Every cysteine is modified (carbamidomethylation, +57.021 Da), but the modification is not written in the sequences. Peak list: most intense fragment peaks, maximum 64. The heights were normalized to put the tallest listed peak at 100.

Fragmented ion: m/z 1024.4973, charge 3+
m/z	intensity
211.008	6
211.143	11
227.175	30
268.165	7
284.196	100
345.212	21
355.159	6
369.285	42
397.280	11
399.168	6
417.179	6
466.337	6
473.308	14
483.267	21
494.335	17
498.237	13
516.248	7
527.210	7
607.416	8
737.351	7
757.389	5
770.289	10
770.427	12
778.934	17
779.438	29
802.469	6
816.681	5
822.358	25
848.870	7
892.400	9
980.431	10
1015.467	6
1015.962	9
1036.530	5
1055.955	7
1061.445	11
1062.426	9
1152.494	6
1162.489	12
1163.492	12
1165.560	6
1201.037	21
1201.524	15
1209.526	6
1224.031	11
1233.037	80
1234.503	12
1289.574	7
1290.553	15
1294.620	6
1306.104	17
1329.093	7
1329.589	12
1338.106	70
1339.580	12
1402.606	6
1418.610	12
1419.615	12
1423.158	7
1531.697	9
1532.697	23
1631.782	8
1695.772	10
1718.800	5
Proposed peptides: unassigned

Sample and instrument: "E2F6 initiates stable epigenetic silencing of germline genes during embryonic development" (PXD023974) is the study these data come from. This sample is of Mus musculus origin. Experimental condition: strain: E14TG2a embryonic stem cells; material: nuclear extract; genotype: 3xHA-E2F6 expressing; treatment: anti-HA immunoprecipitation. Recorded on Q Exactive Plus.